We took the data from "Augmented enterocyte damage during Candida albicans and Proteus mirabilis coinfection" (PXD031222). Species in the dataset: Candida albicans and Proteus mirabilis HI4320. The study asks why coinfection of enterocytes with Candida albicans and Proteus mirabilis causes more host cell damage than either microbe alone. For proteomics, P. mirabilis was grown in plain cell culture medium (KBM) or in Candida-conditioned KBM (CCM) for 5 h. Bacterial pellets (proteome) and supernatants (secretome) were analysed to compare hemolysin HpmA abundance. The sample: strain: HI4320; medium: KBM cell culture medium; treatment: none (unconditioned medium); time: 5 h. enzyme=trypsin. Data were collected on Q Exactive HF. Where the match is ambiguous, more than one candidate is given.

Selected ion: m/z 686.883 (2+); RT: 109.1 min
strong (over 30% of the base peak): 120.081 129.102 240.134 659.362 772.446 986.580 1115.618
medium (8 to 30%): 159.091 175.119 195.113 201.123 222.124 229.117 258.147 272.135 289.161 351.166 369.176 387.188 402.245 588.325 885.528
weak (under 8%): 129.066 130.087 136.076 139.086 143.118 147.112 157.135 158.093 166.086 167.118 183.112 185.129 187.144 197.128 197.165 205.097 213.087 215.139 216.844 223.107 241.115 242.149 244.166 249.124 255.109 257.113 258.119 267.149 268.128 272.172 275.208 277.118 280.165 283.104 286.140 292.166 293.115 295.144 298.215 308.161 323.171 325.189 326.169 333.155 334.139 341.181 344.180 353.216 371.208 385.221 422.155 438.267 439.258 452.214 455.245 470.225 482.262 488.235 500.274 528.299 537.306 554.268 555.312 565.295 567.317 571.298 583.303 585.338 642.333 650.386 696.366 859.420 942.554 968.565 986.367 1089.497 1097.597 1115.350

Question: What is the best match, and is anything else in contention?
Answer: EKETLLAWLNR, very high

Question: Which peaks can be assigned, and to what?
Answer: 157.135 [int(LA-CO)]; 158.093 [y(1)-NH3+]; 159.091 [imm W]; 175.119 [y(1)+]; 185.129 [int(LA)]; 187.144 [int(TL-CO)]; 197.128 [int(TL-H2O)]; 215.139 [int(TL)]; 240.134 [b(2)-H2O+]; 241.115 [b(2)-NH3+]; 258.147 [b(2)+]; 272.135 [y(2)-NH3+]; 289.161 [y(2)+]; 298.215 [int(LLA)]; 326.169 [int(ETL-H2O)]; 344.180 [int(ETL)]; 369.176 [b(3)-H2O+]; 371.208 [int(LAW)]; 385.221 [y(3)-NH3+]; 387.188 [b(3)+]; 402.245 [y(3)+]; 470.225 [b(4)-H2O+]; 488.235 [b(4)+]; 571.298 [y(4)-NH3+]; 583.303 [b(5)-H2O+]; 588.325 [y(4)+]; 642.333 [y(5)-NH3+]; 659.362 [y(5)+]; 772.446 [y(6)+]; 885.528 [y(7)+]; 968.565 [y(8)-H2O+]; 986.580 [y(8)+]; 1115.618 [y(9)+]

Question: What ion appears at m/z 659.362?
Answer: The ion y(5)+ accounts for m/z 659.362: the last 5 residues (AWLNR), charge 1+.

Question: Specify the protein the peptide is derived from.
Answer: Translation initiation factor IF-2 (infB, B4F2B9, Proteus mirabilis), residues 41 to 51.

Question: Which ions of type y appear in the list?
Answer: y1, y2, y3, y4, y5, y6, y7, y8 and y9.